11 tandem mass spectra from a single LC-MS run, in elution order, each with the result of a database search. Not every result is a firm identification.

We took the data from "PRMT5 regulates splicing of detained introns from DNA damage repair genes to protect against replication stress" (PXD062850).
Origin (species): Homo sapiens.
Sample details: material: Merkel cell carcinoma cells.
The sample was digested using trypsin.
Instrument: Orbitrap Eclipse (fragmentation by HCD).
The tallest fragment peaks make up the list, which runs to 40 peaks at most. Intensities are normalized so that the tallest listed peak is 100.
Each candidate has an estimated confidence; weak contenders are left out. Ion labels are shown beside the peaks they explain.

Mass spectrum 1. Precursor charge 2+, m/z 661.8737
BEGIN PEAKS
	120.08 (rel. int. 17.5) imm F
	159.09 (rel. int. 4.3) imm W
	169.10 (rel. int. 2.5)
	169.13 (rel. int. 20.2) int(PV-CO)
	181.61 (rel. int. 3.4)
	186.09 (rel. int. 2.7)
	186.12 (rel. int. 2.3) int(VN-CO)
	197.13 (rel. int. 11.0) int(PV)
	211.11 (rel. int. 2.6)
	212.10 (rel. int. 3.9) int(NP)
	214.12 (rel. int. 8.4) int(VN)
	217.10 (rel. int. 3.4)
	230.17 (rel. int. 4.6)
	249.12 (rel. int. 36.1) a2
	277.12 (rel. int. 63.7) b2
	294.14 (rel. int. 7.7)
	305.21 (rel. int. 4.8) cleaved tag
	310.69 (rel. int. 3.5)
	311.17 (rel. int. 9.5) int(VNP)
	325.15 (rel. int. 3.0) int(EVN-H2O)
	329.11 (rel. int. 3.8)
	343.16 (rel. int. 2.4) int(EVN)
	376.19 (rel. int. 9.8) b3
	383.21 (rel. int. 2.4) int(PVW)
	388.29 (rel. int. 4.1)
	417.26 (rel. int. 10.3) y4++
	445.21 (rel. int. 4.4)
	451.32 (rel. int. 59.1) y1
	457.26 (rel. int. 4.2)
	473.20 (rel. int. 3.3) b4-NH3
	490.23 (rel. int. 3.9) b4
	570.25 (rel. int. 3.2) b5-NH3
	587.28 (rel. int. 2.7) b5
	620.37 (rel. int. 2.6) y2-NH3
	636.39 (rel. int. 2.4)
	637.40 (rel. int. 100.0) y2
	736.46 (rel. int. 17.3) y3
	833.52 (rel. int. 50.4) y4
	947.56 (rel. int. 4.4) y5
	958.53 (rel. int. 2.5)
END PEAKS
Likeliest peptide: FEVNPVWK[TMTpro]
ID confidence: very strong
Close rivals: -
Bonds covered: 6 of 7
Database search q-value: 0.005
Measured neutral mass: 1321.733 Da

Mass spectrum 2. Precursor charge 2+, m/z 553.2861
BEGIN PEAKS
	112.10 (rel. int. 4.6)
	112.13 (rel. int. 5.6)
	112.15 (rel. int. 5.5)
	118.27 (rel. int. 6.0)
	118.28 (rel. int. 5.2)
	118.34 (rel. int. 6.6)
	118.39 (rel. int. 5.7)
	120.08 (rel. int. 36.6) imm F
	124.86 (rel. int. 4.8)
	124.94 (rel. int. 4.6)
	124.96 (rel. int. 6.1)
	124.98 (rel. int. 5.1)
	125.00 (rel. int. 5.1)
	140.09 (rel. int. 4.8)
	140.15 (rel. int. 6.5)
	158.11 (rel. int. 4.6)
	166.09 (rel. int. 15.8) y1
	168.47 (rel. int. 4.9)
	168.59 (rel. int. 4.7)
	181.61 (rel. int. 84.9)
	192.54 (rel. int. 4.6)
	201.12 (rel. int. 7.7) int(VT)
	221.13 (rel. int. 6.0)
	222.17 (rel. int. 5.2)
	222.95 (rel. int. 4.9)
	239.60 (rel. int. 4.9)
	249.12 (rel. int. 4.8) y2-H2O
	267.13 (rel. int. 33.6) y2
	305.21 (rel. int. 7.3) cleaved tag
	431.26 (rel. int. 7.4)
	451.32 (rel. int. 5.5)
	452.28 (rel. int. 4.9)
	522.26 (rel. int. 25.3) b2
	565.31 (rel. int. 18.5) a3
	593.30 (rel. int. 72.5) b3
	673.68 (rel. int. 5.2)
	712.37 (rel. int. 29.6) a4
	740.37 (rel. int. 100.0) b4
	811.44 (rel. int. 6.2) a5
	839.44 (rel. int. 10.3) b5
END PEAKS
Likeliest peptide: [TMTpro]-GC[Carbamidomethyl]AFVTF
ID confidence: strong
Close rivals: -
Bonds covered: 5 of 6
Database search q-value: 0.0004
Measured neutral mass: 1104.558 Da

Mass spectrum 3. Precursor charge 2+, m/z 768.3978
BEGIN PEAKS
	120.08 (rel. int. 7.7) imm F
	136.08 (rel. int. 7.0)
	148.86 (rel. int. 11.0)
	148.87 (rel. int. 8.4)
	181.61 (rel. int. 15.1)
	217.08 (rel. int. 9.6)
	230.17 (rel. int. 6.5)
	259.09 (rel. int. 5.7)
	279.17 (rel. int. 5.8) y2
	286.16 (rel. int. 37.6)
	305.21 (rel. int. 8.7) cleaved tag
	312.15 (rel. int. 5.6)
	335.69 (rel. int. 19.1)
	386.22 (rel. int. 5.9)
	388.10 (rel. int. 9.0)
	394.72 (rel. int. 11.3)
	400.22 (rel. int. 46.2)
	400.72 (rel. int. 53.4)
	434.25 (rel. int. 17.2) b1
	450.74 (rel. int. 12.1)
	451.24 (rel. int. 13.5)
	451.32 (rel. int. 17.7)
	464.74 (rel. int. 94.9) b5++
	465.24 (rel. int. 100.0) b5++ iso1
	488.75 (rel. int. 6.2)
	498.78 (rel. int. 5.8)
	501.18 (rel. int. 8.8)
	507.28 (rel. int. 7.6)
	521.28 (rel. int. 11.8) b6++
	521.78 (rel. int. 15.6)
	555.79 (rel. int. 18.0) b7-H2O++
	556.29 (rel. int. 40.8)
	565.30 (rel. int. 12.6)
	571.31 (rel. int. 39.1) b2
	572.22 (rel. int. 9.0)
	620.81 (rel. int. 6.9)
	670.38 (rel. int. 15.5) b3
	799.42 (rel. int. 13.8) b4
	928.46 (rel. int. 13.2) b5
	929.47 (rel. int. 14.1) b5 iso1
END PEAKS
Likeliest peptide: [TMTpro]-EHVEEISELF
ID confidence: very strong
Close rivals: -
Bonds covered: 7 of 9
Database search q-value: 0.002
Measured neutral mass: 1534.781 Da

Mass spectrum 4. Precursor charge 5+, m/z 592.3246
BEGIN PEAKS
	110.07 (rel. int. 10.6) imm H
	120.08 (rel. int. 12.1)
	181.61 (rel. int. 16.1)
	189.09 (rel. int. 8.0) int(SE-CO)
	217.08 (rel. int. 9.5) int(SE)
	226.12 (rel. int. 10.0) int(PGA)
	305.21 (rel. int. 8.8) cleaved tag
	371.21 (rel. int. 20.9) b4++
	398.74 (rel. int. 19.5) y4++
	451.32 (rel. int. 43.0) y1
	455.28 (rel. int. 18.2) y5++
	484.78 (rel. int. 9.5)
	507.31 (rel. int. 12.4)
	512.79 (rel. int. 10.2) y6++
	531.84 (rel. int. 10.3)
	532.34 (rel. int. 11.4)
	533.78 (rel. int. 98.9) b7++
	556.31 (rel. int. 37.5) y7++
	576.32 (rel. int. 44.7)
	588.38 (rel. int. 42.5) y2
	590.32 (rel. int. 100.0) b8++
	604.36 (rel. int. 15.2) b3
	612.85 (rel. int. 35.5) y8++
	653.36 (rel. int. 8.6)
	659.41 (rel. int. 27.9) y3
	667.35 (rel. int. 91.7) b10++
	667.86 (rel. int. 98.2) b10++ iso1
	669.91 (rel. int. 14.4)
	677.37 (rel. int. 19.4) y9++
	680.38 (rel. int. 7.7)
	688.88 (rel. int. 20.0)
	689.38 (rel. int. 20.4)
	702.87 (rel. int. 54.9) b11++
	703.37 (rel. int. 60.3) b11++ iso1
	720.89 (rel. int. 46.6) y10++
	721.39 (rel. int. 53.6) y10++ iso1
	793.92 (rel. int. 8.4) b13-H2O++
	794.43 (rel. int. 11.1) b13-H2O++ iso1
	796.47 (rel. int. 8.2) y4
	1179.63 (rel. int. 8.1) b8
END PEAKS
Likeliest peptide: [TMTpro]-AVEHLD[Dehydrated]DLPGALSELSDLHAHK[TMTpro]
ID confidence: weak
Close rivals: [TMTpro]-AVEHLDD[Dehydrated]LPGALSELSDLHAHK[TMTpro] - weak
Positional isomers that this scan does not fully resolve.
Measured neutral mass: 2956.587 Da

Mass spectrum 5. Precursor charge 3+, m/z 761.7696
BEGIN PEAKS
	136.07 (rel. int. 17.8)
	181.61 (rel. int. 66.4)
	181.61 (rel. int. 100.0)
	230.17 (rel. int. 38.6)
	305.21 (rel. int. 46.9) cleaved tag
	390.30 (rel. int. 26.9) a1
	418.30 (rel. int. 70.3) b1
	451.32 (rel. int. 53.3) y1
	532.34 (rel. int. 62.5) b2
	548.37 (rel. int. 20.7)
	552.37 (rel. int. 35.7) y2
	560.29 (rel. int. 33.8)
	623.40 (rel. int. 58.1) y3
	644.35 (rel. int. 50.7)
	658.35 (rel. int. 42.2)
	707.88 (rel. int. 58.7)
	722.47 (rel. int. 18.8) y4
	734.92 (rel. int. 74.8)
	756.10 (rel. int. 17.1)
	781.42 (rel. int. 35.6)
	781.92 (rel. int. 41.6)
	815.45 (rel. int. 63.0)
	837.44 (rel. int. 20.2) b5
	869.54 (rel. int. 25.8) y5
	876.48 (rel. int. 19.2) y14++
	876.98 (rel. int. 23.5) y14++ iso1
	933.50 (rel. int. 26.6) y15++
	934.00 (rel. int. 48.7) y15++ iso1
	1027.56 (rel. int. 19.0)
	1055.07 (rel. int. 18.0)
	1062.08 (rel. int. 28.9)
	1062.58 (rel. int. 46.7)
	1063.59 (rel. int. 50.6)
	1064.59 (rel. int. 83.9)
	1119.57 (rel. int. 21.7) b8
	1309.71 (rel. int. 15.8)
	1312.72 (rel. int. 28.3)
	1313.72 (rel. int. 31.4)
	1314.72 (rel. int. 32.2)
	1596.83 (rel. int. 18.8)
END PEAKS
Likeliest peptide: [TMTpro]-LNPADAPNPVVFVATK[TMTpro] plus a sodium ion in place of a proton (+21.982 Da), site not determined
ID confidence: strong
Close rivals: -
Measured neutral mass: 2282.287 Da

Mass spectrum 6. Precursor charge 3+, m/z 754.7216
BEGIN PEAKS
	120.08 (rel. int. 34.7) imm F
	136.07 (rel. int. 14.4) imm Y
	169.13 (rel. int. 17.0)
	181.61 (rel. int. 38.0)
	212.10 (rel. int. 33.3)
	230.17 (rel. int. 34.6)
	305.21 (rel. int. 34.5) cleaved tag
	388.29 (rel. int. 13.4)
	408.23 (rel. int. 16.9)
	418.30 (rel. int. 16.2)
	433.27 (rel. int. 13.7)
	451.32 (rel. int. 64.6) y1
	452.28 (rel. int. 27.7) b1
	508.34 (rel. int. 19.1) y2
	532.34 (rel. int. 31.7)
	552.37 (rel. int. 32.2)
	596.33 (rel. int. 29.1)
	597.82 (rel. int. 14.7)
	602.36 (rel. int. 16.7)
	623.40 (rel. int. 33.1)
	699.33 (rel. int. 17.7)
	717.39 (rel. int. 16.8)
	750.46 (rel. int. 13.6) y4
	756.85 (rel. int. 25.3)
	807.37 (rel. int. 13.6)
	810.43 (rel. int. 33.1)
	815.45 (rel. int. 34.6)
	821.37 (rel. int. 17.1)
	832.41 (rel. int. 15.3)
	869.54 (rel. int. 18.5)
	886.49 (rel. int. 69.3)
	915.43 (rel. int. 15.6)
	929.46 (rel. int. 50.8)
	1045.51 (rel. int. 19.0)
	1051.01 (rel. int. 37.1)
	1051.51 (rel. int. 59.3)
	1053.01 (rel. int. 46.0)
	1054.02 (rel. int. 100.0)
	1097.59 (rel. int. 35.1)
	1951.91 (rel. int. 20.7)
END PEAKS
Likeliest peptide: [TMTpro]-FLQEFYQDDELGK[TMTpro] with a sodium ion in place of a proton (+21.982 Da) (unlocalised)
ID confidence: weak
Close rivals: -
Measured neutral mass: 2261.143 Da

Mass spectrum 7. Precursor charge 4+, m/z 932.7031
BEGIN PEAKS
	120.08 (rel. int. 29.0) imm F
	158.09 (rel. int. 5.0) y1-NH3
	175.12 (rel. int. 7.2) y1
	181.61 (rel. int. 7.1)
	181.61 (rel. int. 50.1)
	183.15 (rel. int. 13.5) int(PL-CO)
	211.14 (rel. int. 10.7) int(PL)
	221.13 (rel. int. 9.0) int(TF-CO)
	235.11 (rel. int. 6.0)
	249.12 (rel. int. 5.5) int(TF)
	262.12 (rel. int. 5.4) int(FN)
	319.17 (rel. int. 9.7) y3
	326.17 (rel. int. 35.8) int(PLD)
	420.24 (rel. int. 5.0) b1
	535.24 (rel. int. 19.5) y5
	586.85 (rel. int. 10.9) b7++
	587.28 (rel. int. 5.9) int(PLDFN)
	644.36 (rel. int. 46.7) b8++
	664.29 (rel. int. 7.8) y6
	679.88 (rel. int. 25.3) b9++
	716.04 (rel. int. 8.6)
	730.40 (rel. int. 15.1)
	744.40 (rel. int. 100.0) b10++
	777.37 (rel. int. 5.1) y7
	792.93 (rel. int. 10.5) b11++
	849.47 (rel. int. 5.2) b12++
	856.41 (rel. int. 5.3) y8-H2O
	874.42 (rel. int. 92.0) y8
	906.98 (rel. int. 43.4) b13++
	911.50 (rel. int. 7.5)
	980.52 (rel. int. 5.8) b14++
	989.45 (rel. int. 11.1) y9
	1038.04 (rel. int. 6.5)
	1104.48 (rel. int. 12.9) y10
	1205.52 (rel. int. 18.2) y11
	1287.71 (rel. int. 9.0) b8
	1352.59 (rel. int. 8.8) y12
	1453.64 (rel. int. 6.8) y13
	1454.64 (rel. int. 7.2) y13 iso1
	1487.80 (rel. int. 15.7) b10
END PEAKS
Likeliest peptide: [TMTpro]-DRIELLQDAEPLDFNAETFTDDPLESESGR at M+1
ID confidence: strong
Close rivals: -
Bonds covered: 20 of 29
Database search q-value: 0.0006
Measured neutral mass: 3726.783 Da (M+1 peak)

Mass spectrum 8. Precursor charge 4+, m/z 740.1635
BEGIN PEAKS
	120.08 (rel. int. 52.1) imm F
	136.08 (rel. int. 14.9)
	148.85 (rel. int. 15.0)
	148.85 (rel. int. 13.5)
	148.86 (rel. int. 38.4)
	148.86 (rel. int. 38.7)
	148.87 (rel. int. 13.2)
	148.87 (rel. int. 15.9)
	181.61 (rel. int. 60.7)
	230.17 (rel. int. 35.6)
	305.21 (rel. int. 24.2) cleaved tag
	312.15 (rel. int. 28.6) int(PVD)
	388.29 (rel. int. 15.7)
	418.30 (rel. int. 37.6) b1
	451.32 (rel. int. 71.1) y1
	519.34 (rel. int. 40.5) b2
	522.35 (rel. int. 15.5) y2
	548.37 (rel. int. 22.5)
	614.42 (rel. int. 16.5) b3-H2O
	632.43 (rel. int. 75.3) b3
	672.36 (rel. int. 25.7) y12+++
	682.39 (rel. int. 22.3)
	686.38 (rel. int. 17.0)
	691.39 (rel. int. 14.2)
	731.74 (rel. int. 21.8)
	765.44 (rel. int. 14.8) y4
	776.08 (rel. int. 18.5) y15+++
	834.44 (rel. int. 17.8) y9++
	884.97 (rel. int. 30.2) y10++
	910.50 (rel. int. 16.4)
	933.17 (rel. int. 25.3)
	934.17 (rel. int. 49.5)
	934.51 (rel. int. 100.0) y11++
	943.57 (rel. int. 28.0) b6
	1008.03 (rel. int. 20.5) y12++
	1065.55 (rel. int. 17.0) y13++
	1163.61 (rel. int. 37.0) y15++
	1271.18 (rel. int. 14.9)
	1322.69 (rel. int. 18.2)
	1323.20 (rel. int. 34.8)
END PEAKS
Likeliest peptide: [TMTpro]-ITLPVDFVTADK[TMTpro]FDENAK[TMTpro] plus a sodium ion in place of a proton (+21.982 Da), site not determined
ID confidence: strong
Close rivals: -
Measured neutral mass: 2956.625 Da

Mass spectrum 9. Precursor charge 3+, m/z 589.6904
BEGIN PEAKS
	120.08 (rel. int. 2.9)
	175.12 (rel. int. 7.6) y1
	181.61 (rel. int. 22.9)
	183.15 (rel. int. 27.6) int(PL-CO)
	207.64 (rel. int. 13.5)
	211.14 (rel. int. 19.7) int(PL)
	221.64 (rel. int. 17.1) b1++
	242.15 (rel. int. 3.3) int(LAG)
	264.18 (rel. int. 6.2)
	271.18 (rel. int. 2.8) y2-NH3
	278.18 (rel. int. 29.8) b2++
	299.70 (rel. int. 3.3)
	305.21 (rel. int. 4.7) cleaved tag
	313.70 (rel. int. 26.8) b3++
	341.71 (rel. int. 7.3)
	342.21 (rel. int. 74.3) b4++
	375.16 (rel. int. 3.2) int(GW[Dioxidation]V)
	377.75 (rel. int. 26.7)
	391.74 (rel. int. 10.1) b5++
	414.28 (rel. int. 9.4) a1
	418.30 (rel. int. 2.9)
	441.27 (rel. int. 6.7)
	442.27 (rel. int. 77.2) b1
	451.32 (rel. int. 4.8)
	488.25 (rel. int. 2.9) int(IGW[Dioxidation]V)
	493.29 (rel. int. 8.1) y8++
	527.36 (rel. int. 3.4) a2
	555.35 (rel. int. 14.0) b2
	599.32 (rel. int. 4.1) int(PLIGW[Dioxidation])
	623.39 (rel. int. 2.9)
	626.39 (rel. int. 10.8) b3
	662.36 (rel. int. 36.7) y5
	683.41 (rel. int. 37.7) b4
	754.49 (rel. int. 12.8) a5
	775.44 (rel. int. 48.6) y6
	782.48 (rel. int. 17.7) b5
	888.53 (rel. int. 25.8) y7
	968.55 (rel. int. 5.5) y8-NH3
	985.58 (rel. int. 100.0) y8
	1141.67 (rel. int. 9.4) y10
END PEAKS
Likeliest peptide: [TMTpro]-HLAGVPLIGW[Dioxidation]VLR
ID confidence: strong
Close rivals: -
Bonds covered: 9 of 12
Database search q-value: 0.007
Measured neutral mass: 1766.049 Da

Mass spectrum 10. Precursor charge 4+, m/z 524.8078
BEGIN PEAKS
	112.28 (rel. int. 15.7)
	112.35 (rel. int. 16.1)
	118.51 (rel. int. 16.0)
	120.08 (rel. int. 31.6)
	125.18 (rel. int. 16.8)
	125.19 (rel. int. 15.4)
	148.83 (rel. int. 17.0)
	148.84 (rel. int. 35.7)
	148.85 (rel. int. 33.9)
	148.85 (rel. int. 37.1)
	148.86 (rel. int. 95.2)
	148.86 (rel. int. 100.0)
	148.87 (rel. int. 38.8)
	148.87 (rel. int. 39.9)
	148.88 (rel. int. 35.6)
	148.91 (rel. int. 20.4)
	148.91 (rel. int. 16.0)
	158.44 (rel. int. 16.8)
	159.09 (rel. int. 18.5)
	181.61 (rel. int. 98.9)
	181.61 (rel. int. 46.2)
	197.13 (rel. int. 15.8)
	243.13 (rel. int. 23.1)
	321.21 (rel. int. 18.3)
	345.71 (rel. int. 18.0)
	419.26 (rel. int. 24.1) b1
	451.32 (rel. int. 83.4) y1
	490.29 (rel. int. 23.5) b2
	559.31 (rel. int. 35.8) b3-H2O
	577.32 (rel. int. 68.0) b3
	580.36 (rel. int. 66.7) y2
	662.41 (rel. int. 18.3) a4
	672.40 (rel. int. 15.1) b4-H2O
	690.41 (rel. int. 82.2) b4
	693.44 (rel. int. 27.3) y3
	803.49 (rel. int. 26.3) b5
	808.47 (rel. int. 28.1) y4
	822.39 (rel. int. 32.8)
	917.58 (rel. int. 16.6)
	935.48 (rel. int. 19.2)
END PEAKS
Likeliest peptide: [TMTpro]-NASILLEELDLEK[TMTpro] at M+1
ID confidence: very strong
Close rivals: -
Bonds covered: 9 of 12
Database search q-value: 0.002
Measured neutral mass: 2095.202 Da (M+1 peak)

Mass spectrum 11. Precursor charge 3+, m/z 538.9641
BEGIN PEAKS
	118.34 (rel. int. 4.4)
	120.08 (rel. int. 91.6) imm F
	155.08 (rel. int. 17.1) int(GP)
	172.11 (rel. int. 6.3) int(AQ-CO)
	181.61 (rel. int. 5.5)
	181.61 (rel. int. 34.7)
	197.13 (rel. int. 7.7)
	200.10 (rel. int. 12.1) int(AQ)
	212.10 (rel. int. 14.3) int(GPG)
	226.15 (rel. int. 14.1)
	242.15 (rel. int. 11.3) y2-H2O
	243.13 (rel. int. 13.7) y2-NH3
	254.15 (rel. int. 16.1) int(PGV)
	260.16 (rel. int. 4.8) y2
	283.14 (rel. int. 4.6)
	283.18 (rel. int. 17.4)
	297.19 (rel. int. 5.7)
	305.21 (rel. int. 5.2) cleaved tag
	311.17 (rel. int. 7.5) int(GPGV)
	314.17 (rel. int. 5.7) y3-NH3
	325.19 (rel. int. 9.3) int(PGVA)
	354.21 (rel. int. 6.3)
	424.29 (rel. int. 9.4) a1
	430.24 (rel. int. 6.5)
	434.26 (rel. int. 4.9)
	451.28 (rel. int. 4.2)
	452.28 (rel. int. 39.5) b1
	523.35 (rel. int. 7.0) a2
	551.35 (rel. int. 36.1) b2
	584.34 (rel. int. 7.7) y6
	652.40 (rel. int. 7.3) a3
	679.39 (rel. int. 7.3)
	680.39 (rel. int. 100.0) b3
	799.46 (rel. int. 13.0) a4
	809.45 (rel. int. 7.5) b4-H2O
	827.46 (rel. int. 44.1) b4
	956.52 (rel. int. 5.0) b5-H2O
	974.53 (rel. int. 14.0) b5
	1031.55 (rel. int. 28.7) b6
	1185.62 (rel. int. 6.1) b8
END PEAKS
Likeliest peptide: [TMTpro]-FVEFFGPGVAQL
ID confidence: very strong
Close rivals: -
Bonds covered: 8 of 11
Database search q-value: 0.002
Measured neutral mass: 1613.870 Da